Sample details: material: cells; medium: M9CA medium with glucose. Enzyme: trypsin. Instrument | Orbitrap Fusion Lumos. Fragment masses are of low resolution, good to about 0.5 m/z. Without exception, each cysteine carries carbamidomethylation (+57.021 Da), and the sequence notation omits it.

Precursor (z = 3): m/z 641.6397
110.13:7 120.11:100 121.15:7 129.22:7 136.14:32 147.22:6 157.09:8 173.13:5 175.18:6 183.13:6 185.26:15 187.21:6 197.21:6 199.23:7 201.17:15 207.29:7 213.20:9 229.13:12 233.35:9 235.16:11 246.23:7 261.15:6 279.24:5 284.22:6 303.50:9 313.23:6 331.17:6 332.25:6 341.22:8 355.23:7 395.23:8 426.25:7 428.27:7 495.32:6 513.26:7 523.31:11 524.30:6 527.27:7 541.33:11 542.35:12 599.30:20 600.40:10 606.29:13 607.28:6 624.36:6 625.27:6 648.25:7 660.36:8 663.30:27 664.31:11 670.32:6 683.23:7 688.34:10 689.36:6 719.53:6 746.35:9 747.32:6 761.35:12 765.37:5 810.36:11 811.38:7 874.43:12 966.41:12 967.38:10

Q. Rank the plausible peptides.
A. {"SPVGSIFYDFFGPNTM(+15.99)K": "confident, 99%"}

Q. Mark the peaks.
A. y1 (147.22) | y3 (395.23) | y5 (606.29) | y6 (663.30) | y6²⁺ (332.25) | y7 (810.36) | b3 (284.22) | b4 (341.22) | b5 (428.27) | b6 (541.33) | b7 (688.34) | b8²⁺ (426.25) | b9 (966.41) | b6-H2O (523.31) | b7-H2O (670.32) | a2 (157.09) | a4 (313.23) | a6 (513.26) | a7 (660.36) | imm(F) (120.11) | imm(Y) (136.14) | y5 13C (607.28) | y6 13C (664.31) | b7 13C (689.36)

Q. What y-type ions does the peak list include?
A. y1, y3, y5, y6 and y7.

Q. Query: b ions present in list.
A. b3, b4, b5, b6, b7, b8 and b9.